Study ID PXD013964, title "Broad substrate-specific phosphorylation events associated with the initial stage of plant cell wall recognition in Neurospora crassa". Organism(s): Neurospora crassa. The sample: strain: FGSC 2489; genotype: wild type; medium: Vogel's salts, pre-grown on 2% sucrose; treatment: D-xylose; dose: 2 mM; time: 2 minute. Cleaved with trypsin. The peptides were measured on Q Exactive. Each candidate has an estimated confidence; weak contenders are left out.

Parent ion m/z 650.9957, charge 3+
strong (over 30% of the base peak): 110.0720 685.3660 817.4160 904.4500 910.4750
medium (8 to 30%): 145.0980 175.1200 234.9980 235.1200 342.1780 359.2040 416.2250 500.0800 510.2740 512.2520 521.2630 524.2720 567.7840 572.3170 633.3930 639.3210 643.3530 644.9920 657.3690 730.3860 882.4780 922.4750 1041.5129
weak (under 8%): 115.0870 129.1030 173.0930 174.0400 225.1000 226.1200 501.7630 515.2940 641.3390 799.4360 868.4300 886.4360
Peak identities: 110.07 immonium H | 910.48 b9 | 904.45 y10 | 685.37 b7 | 817.42 y9 | 175.12 y1 | 730.39 y8 | 882.48 a9 | 643.35 y7 | 342.18 y3-17 | 572.32 y6 | 512.25 y11-18^2+ | 145.10 a2 | 1041.51 y11 | 359.20 y3 | 657.37 a7 | 521.26 y11^2+ | 524.27 b10^2+ | 567.78 b11^2+ | 644.99 precursor-18^3+ | 416.23 b4 | 225.10 internal HS | 173.09 b2 | 226.12 internal PQ | 515.29 y5 | 886.44 y10-18
Interpretation: TASRPTAPQHSSSAGGVPSR - almost certain, 99%
Modifications: none | Molecular formula: C79H131N29O29 | Theoretical neutral mass: 1949.9667 Da | Backbone bonds with an ion: 12 of 19 | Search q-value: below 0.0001 | Protein: LsmAD domain-containing protein (NCU05400, Q1K8R9) | Species: Neurospora crassa | Measured neutral mass: 1949.965 Da | Order taken from the database: T1-A2, S3-R4, P5-A7, P8-Q9, G16-V17, P18-S19